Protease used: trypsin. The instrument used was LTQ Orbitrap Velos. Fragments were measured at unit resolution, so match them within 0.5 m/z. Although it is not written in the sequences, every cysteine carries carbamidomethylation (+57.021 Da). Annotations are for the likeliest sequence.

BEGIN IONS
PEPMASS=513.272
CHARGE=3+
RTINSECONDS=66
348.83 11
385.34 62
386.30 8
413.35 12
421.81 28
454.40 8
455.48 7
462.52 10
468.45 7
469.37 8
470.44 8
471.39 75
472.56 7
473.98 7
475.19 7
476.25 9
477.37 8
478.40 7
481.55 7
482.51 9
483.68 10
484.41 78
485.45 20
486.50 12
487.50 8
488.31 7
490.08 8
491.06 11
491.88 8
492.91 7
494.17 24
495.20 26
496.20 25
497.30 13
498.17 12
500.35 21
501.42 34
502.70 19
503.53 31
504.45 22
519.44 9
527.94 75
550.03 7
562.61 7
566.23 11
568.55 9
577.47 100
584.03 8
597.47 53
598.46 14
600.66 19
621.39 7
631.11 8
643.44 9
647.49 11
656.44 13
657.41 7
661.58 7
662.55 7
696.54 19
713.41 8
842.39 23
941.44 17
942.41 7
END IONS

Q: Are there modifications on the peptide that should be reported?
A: No reportable modification.

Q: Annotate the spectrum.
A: y3+ +PLR 385.34; y4+ +V 484.41; y5+ +L 597.47; y6+ +V 696.54; b5+ 566.23; b6+ +F 713.41; b7+ +E 842.39; b7++ 421.81; b8+ +V 941.44; b8++ 471.39; b9++ +L 527.94; b10++ +V 577.47; b10-H2O++ 568.55; y3+ isotope 386.30; y4+ isotope 485.45; y5+ isotope 598.46; b8+ isotope 942.41

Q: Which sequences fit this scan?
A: HNEGQFEVLVPLR
Probability correct: 0.99

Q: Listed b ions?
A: b5, b6, b7, b8, b9 and b10.

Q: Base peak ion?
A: For m/z 577.47, the assignment is b10++: the first 10 residues (HNEGQFEVLV), charge 2+.

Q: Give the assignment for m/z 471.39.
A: At m/z 471.39 the ion is b8++, which denotes the first 8 residues (HNEGQFEV), charge 2+.

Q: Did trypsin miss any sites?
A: None.